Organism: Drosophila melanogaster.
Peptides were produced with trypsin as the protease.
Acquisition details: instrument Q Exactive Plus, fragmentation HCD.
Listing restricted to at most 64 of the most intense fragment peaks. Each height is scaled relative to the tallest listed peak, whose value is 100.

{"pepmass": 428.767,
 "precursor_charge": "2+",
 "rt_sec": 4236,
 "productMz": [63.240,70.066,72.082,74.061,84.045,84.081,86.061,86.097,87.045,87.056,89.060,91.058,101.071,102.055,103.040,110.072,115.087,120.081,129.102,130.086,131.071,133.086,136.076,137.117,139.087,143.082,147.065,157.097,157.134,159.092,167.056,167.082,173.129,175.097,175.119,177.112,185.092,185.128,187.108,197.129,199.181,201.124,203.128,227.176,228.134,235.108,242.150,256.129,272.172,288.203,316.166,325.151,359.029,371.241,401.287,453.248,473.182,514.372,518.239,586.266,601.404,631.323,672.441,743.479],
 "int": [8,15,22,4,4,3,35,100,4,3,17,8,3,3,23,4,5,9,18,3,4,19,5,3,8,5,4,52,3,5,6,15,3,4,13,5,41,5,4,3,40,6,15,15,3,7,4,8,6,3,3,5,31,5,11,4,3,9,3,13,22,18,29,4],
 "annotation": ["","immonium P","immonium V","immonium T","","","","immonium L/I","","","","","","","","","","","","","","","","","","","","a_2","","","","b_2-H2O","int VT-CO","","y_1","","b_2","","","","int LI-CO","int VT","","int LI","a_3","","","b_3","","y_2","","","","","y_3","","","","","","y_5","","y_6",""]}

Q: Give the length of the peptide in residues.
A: Its length is 8 residues.

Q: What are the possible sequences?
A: SPAVTLIR
Confidence: 95%
Runners-up: none close

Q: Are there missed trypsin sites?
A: None present.

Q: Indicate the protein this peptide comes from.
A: HDC12945 (HDC12945, Q6IKB9), residues 59 to 66.